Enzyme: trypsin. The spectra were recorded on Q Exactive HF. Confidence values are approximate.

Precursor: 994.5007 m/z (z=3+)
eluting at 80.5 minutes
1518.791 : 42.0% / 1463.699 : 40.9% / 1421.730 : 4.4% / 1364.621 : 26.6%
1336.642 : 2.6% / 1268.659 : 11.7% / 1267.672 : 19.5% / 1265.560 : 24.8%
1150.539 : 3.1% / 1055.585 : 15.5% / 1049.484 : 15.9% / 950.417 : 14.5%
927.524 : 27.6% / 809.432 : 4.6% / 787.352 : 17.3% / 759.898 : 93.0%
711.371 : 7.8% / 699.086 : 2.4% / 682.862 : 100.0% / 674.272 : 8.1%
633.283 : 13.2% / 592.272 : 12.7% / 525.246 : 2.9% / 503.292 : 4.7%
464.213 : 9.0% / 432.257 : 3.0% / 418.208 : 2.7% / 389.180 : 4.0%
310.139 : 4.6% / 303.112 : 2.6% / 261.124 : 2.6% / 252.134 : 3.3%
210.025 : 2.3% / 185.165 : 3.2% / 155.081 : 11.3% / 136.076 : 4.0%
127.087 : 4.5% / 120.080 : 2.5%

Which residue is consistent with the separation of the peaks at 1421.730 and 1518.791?
Gap 97.061: proline (P), residue mass 97.053.

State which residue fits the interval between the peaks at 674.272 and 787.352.
The difference is 113.080, which corresponds to leucine or isoleucine (L/I), residue mass 113.084.

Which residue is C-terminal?
R, that is, arginine.

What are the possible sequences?
AAC(cam)YAHLYVTDVVPGPPDGAPEVVAVTGR
Reliability: secure, 99%

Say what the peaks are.
int. PG-CO at 127.087; imm. Y at 136.076; int. PG at 155.081; int. PGP at 252.134; b3 at 303.112; int. PPD at 310.139; y4 at 432.257; int. PGPPD at 464.213; y5 at 503.292; b9++ at 525.246; b11++ at 633.283; b6 at 674.272; y14++ at 682.862; y15++ at 711.371; y16++ at 759.898; b7 at 787.352; y17++ at 809.432; y9 at 927.524; b8 at 950.417; b9 at 1049.484; y11 at 1055.585; b10 at 1150.539; b11 at 1265.560; y13 at 1267.672; a12 at 1336.642; b12 at 1364.621; y15 at 1421.730; b13 at 1463.699; y16 at 1518.791

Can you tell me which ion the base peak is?
m/z 682.862 is labelled y14++, which refers to the last 14 residues (PPDGAPEVVAVTGR), charge 2+.

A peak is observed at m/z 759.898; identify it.
m/z 759.898 is identified as y16++, representing the last 16 residues (PGPPDGAPEVVAVTGR), charge 2+.

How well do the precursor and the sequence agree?
The calculated m/z is 994.4990, so the error is +1.7 ppm.